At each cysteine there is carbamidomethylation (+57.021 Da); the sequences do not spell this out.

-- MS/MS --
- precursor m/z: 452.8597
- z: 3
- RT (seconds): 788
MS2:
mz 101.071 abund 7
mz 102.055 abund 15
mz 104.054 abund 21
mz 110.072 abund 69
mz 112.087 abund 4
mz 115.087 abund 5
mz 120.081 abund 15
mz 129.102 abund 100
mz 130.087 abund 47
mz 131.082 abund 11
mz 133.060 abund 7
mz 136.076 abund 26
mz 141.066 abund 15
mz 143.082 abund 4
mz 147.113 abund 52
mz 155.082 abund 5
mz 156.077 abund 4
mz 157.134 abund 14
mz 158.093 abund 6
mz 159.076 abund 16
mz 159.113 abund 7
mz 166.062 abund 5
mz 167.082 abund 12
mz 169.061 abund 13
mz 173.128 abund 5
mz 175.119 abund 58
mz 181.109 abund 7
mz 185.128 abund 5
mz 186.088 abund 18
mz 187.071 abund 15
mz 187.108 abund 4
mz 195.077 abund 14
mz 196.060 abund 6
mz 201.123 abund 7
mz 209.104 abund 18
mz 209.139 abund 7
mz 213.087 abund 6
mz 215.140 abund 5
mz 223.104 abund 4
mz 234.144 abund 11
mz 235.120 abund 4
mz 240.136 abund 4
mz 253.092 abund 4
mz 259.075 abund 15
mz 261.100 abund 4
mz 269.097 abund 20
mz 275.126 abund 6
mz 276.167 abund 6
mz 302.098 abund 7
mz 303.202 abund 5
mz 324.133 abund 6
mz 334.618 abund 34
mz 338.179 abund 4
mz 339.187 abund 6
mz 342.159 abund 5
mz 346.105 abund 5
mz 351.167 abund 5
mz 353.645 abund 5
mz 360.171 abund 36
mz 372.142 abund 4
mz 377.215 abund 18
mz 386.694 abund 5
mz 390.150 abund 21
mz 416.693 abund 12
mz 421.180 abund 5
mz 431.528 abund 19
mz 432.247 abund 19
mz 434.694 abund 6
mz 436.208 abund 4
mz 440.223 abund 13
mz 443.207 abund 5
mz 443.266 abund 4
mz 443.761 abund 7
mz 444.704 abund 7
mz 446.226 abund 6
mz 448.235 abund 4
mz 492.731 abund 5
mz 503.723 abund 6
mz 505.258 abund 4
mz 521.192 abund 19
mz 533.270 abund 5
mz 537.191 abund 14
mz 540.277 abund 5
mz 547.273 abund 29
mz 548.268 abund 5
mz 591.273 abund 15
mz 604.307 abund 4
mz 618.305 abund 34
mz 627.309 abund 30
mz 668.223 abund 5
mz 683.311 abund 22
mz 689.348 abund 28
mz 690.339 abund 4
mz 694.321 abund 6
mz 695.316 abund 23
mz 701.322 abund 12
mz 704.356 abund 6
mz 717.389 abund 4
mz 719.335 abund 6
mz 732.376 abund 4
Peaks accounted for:
y1: 147.113
y3: 303.202
y4: 432.247
y5: 547.273
y6: 618.305
y7: 689.348
b2: 275.126
b3: 390.150
b4: 537.191
b4++: 269.097
b5: 668.223
b5++: 334.618
y1-H2O: 129.102
y1-NH3: 130.087
b3-H2O: 372.142
prec-CH4SO+++: 431.528
int(DEG): 302.098
imm E: 102.055
imm M: 104.054
imm H: 110.072
ID: HHDM[Oxidation]MAADEGVK (50%) / HHDMM[Oxidation]AADEGVK (50%)
Positional isomers that this scan does not fully resolve.
Source protein: Glutathione S-transferase (F7D13_08440, A0ABX6EH23); Position in protein: 186-197; Measured neutral mass: 1355.557 Da

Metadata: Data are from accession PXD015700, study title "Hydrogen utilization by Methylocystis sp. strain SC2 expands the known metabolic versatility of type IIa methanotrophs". Taxon: Methylocystis hydrogenophila. Peptides were produced with trypsin as the protease. Acquisition instrument: Q Exactive.